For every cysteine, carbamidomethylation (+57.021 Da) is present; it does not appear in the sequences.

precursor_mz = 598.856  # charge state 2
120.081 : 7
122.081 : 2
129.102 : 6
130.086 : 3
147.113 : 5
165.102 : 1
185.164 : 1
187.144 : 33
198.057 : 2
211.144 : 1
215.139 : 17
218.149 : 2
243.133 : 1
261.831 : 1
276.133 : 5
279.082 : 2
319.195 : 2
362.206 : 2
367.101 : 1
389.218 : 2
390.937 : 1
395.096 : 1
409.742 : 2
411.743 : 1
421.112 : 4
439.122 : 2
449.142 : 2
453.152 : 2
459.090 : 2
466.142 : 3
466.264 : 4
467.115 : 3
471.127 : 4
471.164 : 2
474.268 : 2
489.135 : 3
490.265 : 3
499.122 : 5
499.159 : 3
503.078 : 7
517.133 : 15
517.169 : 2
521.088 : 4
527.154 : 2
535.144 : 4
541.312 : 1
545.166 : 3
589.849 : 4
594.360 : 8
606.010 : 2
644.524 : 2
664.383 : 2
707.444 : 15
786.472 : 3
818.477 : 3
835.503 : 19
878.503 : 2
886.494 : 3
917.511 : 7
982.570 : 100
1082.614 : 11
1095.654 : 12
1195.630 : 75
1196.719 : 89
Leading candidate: TLFQLKFTAK - very high, 99%
Modified residues: none
Formula: C58H93N13O14
Source protein: Charged multivesicular body protein 1a (CHMP1A, Q9HD42)
Position in protein: 4-13
Measured neutral mass: 1195.697 Da
Order taken from the database: none
What each peak is: 147.113 [y1] | 218.149 [y2] | 319.195 [y3] | 466.264 [y4] | 594.360 [y5] | 707.444 [y6] | 835.503 [y7] | 982.570 [y8] | 1095.654 [y9] | 215.139 [b2] | 362.206 [b3] | 490.265 [b4] | 878.503 [b7] | 129.102 [y1-H2O] | 130.086 [y1-NH3] | 818.477 [y7-NH3] | 409.742 [y7-NH3^2] | 187.144 [a2] | 589.849 [prec-H2O^2] | 276.133 [FQ internal] | 389.218 [LFQ internal] | 120.081 [immonium F]

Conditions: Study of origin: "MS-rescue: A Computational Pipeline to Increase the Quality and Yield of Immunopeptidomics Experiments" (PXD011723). The sample originates from Homo sapiens. Detergent lysis, W6/32 anti-HLA class I immunoprecipitation, acid elution, reversed-phase prefractionation pooled into two fractions (odd/even), nano-UPLC-MS/MS on Orbitrap Fusion Lumos, unspecific cleavage, label-free. Data were acquired on peptides that had not been treated with a protease. These spectra were measured on Orbitrap Fusion Lumos.